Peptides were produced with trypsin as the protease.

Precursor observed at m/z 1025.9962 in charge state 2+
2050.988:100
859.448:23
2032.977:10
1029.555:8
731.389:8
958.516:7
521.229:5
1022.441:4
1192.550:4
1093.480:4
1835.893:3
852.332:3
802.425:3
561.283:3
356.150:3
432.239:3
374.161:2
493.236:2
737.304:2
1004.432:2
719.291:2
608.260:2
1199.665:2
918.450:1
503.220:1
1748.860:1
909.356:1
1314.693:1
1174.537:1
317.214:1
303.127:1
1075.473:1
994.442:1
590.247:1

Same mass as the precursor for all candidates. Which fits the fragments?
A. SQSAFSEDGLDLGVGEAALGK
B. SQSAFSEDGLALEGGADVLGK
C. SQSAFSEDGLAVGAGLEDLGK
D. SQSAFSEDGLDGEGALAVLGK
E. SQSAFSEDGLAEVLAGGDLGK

Option C: SQSAFSEDGLAVGAGLEDLGK.

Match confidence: 0.99
Peak annotations: y3 = 317.214 | y4 = 432.239 | y5 = 561.283 | y7 = 731.389 | y8 = 802.425 | y9 = 859.448 | y10 = 958.516 | y11 = 1029.555 | y13 = 1199.665 | y14 = 1314.693 | y18 = 1748.860 | y19 = 1835.893 | y19^2 = 918.450 | b3 = 303.127 | b4 = 374.161 | b5 = 521.229 | b6 = 608.260 | b7 = 737.304 | b8 = 852.332 | b9 = 909.356 | b10 = 1022.441 | b11 = 1093.480 | b12 = 1192.550 | b4-H2O = 356.150 | b5-H2O = 503.220 | b6-H2O = 590.247 | b7-H2O = 719.291 | b10-H2O = 1004.432 | b11-H2O = 1075.473 | b12-H2O = 1174.537 | a5 = 493.236 | a10 = 994.442 | p = 2050.988